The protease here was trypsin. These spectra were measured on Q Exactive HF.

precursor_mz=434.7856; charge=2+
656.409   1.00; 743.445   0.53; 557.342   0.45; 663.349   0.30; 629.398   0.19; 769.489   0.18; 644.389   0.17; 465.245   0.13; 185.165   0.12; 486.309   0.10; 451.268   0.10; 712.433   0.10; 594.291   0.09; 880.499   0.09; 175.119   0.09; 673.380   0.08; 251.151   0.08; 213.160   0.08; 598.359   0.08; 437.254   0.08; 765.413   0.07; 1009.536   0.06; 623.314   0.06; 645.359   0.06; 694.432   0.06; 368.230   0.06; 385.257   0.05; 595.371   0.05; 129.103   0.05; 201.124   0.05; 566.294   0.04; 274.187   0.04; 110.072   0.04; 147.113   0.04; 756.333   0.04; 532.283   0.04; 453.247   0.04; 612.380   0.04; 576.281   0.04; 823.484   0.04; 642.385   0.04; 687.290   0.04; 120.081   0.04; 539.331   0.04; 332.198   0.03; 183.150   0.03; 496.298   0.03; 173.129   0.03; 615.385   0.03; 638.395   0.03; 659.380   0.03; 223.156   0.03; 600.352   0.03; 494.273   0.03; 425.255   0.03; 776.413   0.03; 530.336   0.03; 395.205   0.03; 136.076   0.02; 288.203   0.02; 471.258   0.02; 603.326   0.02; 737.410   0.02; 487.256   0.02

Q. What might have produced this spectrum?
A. VLVATPLR
Certainty: almost certain, 99%

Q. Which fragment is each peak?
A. 175.119 [y1+], 185.165 [a2+], 213.160 [b2+], 288.203 [y2+], 368.230 [y3-NH3+], 385.257 [y3+], 486.309 [y4+], 539.331 [y5-H2O+], 557.342 [y5+], 638.395 [y6-H2O+], 656.409 [y6+], 769.489 [y7+]

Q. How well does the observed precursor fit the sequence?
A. The deviation from the calculated m/z of 434.7844 is +2.8 ppm.

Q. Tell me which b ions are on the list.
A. b2.

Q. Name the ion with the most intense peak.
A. It is y6+ at m/z 656.409: the last 6 residues (VATPLR), charge 1+.

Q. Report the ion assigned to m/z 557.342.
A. m/z 557.342 is y5+: the last 5 residues (ATPLR), charge 1+.